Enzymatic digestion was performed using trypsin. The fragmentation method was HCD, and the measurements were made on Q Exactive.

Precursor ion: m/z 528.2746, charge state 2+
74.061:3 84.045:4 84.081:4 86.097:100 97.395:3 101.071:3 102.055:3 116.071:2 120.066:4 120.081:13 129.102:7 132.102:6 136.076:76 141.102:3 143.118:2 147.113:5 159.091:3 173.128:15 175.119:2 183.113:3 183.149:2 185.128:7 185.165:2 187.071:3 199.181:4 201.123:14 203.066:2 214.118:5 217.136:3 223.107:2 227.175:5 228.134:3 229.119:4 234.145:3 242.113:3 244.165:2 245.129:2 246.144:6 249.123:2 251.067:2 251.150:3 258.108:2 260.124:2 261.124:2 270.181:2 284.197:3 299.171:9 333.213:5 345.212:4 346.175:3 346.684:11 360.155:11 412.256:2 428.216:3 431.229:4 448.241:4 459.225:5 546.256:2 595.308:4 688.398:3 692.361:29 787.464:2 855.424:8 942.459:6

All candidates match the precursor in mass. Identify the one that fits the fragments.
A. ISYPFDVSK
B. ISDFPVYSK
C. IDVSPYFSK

ISYPFDVSK (A). The counts of b and y ions that match are 11 for A, 6 for B and 4 for C.

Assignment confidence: almost certain, 99%
Matched peaks: 84.081 -> imm. K-NH3, 86.097 -> imm. L/I, 120.081 -> imm. F, 129.102 -> y1-H2O, 136.076 -> imm. Y, 147.113 -> y1, 173.128 -> a2, 183.113 -> b2-H2O, 201.123 -> b2, 217.136 -> internal-PF-CO, 234.145 -> y2, 245.129 -> internal-PF, 261.124 -> internal-YP, 333.213 -> y3, 346.175 -> b3-H2O, 346.684 -> y6++, 360.155 -> internal-PFD, 428.216 -> y7++, 448.241 -> y4, 459.225 -> internal-PFDV, 546.256 -> internal-PFDVS, 595.308 -> y5, 692.361 -> y6, 855.424 -> y7, 942.459 -> y8